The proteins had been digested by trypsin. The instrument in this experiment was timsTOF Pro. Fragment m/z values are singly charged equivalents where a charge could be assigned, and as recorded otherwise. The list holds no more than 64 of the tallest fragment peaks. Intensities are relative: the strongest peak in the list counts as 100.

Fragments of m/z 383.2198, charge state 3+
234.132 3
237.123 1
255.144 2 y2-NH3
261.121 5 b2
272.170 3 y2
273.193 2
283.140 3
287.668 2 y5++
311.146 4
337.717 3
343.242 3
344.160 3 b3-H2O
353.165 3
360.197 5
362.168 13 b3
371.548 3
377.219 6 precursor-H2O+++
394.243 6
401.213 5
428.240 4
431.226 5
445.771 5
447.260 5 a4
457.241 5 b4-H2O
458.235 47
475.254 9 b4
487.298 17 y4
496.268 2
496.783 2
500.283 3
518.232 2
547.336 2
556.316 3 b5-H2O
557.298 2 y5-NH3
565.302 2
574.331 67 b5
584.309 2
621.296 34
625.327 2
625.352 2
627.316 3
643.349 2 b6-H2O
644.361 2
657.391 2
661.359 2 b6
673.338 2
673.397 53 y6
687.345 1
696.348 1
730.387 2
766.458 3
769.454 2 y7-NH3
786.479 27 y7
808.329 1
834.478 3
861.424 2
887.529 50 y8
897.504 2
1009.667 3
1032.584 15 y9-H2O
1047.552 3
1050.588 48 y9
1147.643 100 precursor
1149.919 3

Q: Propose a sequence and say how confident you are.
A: {"PYTIVSSKPR": "secure"}

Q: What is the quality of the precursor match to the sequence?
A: m/z (calc) = 383.2205; error = -1.9 ppm.

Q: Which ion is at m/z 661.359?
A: You are looking at b6 at m/z 661.359, which corresponds to the first 6 residues (PYTIVS), charge 1+.

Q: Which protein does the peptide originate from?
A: NADH dehydrogenase [ubiquinone] 1 beta subcomplex subunit 6 (Ndufb6, Q3UIU2), residues 94 to 103.

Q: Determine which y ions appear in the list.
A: y2, y4, y5, y6, y7, y8 and y9.